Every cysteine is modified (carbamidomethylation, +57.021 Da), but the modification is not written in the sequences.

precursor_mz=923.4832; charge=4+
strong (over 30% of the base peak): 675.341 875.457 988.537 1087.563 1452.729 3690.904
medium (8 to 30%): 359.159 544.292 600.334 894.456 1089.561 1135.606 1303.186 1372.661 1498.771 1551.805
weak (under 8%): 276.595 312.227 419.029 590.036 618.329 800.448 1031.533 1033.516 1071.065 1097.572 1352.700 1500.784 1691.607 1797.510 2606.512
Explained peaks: internal IVV 312.227; b(11)^2 544.292; b(6) 600.334; y(6) 675.341; b(8) 800.448; y(8) 875.457; y(9) 988.537; b(11) 1087.563; y(10) 1135.606; y(13) 1452.729; b(16) 1498.771; y(14) 1551.805; precursor 3690.904
First choice: KTGAEITVTADPATAAKDADIVVTDTFISIGKEGER (highly likely, 90%)
Modifications: none; Formula: C159H264N42O58; Theoretical neutral mass: 3689.9000 Da; Precursor mass error: +1.0 ppm; Intensity explained: 76%; Cleavages seen: 10 of 35; Protein: Ornithine carbamoyltransferase (argF, A0A060HP68); Location: 211-246; Protein's organism: Nitrososphaera viennensis; Precursor neutral mass: 3689.904 Da

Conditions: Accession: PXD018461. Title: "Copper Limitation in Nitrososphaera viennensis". The sample comes from Nitrososphaera viennensis EN76. The sample: strain: EN76; material: cells; treatment: copper limitation (TETA chelator); time: 13 days; extract: TRIzol protein extract. Digested with trypsin. Run on Q Exactive Plus. The peak lists were processed by MaxQuant, which moves fragments of known charge to their 1+ m/z.